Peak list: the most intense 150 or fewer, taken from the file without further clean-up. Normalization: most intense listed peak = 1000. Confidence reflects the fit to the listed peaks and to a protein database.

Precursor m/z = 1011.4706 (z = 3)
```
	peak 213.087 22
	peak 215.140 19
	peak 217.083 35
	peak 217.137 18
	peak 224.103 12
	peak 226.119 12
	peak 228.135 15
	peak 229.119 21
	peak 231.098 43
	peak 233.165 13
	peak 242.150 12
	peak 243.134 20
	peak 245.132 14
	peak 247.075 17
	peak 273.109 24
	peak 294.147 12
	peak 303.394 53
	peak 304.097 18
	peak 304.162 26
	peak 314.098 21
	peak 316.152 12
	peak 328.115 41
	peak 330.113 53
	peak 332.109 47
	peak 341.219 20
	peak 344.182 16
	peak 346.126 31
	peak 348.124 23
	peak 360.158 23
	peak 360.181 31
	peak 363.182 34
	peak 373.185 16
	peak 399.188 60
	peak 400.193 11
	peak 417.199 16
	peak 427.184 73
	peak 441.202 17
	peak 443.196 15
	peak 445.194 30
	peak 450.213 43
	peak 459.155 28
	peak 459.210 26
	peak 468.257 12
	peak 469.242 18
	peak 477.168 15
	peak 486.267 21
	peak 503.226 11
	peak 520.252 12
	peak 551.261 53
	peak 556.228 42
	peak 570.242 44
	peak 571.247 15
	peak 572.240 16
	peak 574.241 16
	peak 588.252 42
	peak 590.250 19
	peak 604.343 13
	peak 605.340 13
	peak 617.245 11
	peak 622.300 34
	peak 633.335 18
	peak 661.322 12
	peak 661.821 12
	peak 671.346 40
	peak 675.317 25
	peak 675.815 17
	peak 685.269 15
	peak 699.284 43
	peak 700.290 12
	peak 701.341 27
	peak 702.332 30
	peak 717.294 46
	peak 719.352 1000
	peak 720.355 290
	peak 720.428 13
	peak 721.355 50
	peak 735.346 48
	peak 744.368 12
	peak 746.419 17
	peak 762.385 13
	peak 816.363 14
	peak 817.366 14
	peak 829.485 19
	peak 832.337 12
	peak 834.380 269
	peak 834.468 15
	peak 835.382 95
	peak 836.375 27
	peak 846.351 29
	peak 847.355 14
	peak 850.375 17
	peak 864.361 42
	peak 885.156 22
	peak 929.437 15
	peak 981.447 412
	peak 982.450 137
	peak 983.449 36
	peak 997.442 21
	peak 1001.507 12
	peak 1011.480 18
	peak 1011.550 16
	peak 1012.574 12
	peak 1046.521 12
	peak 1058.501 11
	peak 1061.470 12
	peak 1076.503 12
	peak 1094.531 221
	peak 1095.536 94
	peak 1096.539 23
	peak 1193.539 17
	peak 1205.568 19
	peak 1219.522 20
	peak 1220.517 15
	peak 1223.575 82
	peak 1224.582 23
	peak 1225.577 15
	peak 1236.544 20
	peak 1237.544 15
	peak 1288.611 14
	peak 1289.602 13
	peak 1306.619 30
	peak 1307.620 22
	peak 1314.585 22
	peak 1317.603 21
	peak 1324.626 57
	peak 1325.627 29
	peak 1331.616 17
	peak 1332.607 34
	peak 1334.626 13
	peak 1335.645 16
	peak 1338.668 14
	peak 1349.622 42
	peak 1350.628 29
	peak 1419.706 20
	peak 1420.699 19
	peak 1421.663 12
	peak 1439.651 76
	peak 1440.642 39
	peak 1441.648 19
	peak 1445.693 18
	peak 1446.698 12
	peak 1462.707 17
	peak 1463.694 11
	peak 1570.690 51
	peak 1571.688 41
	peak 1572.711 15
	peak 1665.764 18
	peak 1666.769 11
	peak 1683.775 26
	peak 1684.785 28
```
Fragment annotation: y3 +GMR = 363.18 | y4 +S = 450.21 | y5 +T = 551.26 | y6 +A = 622.30 | y7 +P = 719.35 | y7 2+ = 360.18 | y8 +D = 834.38 | y9 +F = 981.45 | y10 +L = 1094.53 | y11 +E = 1223.58 | y12 +T = 1324.63 | y13 +D = 1439.65 | y14 +M = 1570.69 | y15 +L = 1683.78 | b2 +ES = 217.08 | b3 +D = 332.11 | b4 +L = 445.19 | b5 +E = 574.24 | b10 = 1236.54 | b11 +I = 1349.62 | b11 2+ = 675.32 | b12 +L = 1462.71 | y7-H2O = 701.34 | y7-NH3 = 702.33 | y8-H2O = 816.36 | y11-H2O = 1205.57 | y12-H2O = 1306.62 | y15-H2O = 1665.76 | b3-H2O = 314.10 | b4-H2O = 427.18 | b5-H2O = 556.23 | b6-H2O = 685.27 | b7-H2O = 832.34 | b10-NH3 = 1219.52 | b11-H2O = 1331.62 | b11-NH3 = 1332.61 | b12-NH3 = 1445.69 | a4 = 417.20 | internal-DP = 213.09 | internal-LE-CO = 215.14 | internal-LM-CO = 217.14 | internal-NI = 228.14 | internal-DL = 229.12 | internal-TE = 231.10 | internal-LE = 243.13 | internal-LM = 245.13 | internal-MD = 247.08 | internal-SDL = 316.15 | internal-DTE-H2O = 328.12 | internal-MDT-H2O = 330.11 | internal-NIL = 341.22 | internal-TEL = 344.18 | internal-DTE = 346.13 | internal-MDT = 348.12 | internal-LMD = 360.16 | internal-DTEL = 459.21 | internal-MDTE = 477.17 | b11 2+ iso1 = 675.82 | y7 iso1 = 720.36 | y7 iso2 = 721.36 | y8-H2O iso1 = 817.37 | y8 iso1 = 835.38 | y9 iso1 = 982.45 | y9 iso2 = 983.45 | y10 iso1 = 1095.54 | y10 iso2 = 1096.54 | b10-NH3 iso1 = 1220.52 | y11 iso1 = 1224.58 | y11 iso2 = 1225.58 | b10 iso1 = 1237.54 | y12-H2O iso1 = 1307.62 | y12 iso1 = 1325.63 | b11 iso1 = 1350.63 | b12-NH3 iso1 = 1446.70 | y14 iso1 = 1571.69 | y15-H2O iso1 = 1666.77 | y15 iso1 = 1684.79
First choice: ESDLEEFSK[Carbamidomethyl]NILMDTELFDPATSGMR
Certainty: moderate
Also possible: ESDLEE[Carbamidomethyl]FSKNILMDTELFDPATSGMR (very low)
Observed mass: 3031.390 Da

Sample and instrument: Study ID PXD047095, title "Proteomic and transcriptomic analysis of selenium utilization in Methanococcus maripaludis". Species: Methanococcus maripaludis. The sample: strain: JJ (DSM 2067); genome: CP026606; material: cells; medium: McSe medium. Cleavage enzyme: trypsin. Precursors were fragmented using HCD; instrument: Q Exactive.